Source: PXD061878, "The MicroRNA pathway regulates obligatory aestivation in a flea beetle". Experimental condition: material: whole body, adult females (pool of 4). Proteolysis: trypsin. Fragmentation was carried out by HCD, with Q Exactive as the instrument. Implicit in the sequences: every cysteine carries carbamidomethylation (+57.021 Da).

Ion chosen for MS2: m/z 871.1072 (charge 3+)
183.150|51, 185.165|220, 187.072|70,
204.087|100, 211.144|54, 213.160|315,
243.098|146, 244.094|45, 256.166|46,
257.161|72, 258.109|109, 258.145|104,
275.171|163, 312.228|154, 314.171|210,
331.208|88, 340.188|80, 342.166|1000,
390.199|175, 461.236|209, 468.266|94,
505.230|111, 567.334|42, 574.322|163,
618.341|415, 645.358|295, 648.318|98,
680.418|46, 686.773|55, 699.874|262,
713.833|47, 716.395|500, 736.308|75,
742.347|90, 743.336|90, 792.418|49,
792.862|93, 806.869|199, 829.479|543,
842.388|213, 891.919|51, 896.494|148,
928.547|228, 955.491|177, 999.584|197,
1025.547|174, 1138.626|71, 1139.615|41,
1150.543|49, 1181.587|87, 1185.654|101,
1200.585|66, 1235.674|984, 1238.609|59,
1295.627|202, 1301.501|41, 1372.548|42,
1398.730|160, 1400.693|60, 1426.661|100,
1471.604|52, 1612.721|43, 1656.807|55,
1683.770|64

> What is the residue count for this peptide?
Length: 25 residues.

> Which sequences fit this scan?
VLVVEDHYPEGGMGEAVLAALADQK (99%)

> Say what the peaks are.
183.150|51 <?>, 185.165|220 <a2>, 187.072|70 <int EG>,
204.087|100 <?>, 211.144|54 <?>, 213.160|315 <b2>,
243.098|146 <?>, 244.094|45 <int DQ>, 256.166|46 <int LAA>,
257.161|72 <y2-H2O>, 258.109|109 <int GEA>, 258.145|104 <y2-NH3>,
275.171|163 <y2>, 312.228|154 <b3>, 314.171|210 <?>,
331.208|88 <?>, 340.188|80 <?>, 342.166|1000 <?>,
390.199|175 <y3>, 461.236|209 <y4>, 468.266|94 <?>,
505.230|111 <?>, 567.334|42 <?>, 574.322|163 <y5>,
618.341|415 <?>, 645.358|295 <y6>, 648.318|98 <b12²⁺>,
680.418|46 <?>, 686.773|55 <?>, 699.874|262 <?>,
713.833|47 <b13²⁺>, 716.395|500 <y7>, 736.308|75 <?>,
742.347|90 <b14²⁺>, 743.336|90 <?>, 792.418|49 <b7>,
792.862|93 <?>, 806.869|199 <b15²⁺>, 829.479|543 <y8>,
842.388|213 <b16²⁺>, 891.919|51 <b17²⁺>, 896.494|148 <?>,
928.547|228 <y9>, 955.491|177 <b8>, 999.584|197 <y10>,
1025.547|174 <?>, 1138.626|71 <?>, 1139.615|41 <?>,
1150.543|49 <y22²⁺>, 1181.587|87 <b10>, 1185.654|101 <y12>,
1200.585|66 <?>, 1235.674|984 <?>, 1238.609|59 <b11>,
1295.627|202 <b12>, 1301.501|41 <?>, 1372.548|42 <?>,
1398.730|160 <?>, 1400.693|60 <?>, 1426.661|100 <b13>,
1471.604|52 <?>, 1612.721|43 <b15>, 1656.807|55 <?>,
1683.770|64 <b16>